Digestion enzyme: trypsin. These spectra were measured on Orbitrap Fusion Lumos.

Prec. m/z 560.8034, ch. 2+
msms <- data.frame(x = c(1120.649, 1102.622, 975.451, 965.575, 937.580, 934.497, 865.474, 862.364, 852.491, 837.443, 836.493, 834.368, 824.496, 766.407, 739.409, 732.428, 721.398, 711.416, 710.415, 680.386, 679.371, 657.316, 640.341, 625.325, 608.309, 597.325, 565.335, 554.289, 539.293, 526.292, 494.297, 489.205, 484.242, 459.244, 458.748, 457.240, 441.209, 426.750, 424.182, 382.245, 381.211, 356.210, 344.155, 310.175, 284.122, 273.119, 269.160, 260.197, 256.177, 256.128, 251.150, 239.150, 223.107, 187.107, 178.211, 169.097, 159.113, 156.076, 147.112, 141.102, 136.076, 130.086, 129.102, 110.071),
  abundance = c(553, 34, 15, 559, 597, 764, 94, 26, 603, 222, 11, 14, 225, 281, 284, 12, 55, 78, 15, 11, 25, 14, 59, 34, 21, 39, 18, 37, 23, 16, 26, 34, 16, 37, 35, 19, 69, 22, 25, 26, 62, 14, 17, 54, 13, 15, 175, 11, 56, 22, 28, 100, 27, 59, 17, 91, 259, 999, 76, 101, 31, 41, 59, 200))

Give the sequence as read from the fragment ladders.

For precursor m/z 560.8034 and charge 2+: neutral mass 1119.592 Da.

The y-ion series, read from the C-terminus, with a start of 19.018 (water plus a proton):
y1 147.112: +128.094 = K
y2 310.175: +163.063 = Y
y3 381.211: +71.036 = A
y4 494.297: +113.086 = L/I
y5 565.335: +71.038 = A
y6 679.371: +114.036 = N
y7 766.407: +87.036 = S
y8 837.443: +71.036 = A
y9 934.497: +97.054 = P
From the final y ion to the full peptide (MH+): 186.10 = perhaps S + V (order unknown)

What the steps support is [186.10 Da]PASNALAYK; they leave the rest open. Any L could be I.

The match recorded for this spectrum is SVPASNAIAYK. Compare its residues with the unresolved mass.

186.10 = SV (calculated 186.100)
Total: 1119.592 Da calculated, 1119.592 Da from the precursor.

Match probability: 99%
Fragment annotation: 129.102 y1-H2O; 130.086 y1-NH3; 136.076 imm(Y); 147.112 y1; 159.113 a2; 169.097 b2-H2O; 187.107 b2; 256.128 int. PAS; 273.119 int. ASN; 310.175 y2; 344.155 int. ASNA; 381.211 y3; 441.209 int. PASNA; 458.748 y9-H2O^2+; 459.244 y9-NH3^2+; 494.297 y4; 554.289 int. PASNAI; 565.335 y5; 679.371 y6; 766.407 y7; 837.443 y8; 934.497 y9